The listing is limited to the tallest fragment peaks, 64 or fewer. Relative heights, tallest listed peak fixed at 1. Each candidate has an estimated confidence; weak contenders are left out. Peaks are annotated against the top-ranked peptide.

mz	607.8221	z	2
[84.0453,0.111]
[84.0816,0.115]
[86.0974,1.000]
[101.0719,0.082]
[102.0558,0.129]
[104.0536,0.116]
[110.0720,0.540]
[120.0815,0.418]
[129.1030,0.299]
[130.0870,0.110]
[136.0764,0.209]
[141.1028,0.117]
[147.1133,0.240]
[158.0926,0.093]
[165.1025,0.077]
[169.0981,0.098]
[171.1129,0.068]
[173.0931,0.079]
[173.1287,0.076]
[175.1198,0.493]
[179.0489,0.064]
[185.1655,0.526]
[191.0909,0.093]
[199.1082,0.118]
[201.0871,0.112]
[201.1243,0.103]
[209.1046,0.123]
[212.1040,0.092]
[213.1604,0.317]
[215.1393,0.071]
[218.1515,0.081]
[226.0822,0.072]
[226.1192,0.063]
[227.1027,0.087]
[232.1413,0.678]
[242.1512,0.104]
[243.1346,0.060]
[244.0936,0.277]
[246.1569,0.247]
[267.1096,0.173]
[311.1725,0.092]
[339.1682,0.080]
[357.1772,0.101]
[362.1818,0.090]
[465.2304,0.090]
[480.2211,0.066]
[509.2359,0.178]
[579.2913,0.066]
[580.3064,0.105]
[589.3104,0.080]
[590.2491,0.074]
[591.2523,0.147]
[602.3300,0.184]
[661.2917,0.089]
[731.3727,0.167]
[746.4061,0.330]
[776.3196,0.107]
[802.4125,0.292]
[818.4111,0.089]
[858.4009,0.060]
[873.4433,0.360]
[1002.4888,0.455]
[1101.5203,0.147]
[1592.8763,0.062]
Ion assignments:
E-H2O immonium 84.0453
L/I immonium 86.0974
Q immonium 101.0719
E immonium 102.0558
y1-NH3 158.0926
y1 175.1198
a2 185.1655
b2 213.1604
y2 246.1569
int LQD 357.1772
y5 602.3300
y6 731.3727
y7 802.4125
y8 873.4433
y9 1002.4888
Peptide call: VLEAAELQDAR - very high
PTMs: none | Molecular formula: C51H87N15O19 | Monoisotopic mass: 1213.6303 Da | Precursor mass error: -0.5 ppm | Share of listed intensity explained: 40% | Cleavages seen: 7 of 10 | Source protein: Helix-turn-helix domain protein (SRIMR7_03950, A0ABY3YYE9) | Position in protein: 109-119 | Organism: Streptomyces rimosus | Residues whose order the peaks leave open: V1-L2, L7-D9

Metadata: The biological material was derived from Streptomyces rimosus subsp. rimosus. Sample conditions: material: cells. Enzymatic digestion was performed using trypsin. MS instrument: Q Exactive HF. Note that fragments of known charge are reported as if singly charged.